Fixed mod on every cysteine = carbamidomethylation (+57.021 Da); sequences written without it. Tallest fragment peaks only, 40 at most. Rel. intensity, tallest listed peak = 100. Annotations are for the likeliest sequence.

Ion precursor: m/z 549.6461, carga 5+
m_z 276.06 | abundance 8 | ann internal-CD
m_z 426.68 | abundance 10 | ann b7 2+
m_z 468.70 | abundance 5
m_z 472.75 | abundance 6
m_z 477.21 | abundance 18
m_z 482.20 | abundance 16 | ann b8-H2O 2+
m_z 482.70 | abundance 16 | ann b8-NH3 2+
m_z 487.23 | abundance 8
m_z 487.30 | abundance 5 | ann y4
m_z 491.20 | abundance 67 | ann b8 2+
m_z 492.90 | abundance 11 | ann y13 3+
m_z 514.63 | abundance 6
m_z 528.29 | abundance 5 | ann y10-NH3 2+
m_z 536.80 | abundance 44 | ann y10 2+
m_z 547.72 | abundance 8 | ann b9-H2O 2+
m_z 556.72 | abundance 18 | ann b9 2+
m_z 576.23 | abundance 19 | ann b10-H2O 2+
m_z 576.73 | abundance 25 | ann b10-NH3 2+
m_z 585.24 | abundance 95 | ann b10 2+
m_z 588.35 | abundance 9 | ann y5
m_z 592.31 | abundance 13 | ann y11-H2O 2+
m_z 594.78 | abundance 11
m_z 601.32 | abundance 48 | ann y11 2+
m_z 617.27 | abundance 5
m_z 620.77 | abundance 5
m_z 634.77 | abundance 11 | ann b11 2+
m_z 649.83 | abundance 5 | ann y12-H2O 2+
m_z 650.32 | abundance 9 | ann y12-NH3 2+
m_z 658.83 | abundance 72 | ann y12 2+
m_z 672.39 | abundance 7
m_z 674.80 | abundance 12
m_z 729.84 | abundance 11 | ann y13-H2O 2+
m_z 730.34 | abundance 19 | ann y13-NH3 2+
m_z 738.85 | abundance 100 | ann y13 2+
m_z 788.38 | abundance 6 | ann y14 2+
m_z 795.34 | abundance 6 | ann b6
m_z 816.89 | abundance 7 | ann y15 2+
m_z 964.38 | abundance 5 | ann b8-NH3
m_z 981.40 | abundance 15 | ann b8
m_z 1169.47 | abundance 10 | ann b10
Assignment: QRHEEDGEMGVCDEGGRDVTSRPK
How sure: highly likely, 90%
Elemental formula: C107H174N38O43S2; Theoretical neutral mass: 2743.2038 Da; Precursor error: -3.5 ppm; Intensity explained: 89%; Backbone bonds with an ion: 11 of 23; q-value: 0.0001; Organism: Mus musculus; Observed mass: 2743.194 Da

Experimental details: organism=Mus musculus. Sample conditions: strain: B16F10; material: cells; genotype: stable expression of TurboID-MFN2; extract: streptavidin pull-down of biotinylated proteins. Digestion of the proteins employed trypsin. Instrument = Q Exactive; fragmentation = HCD.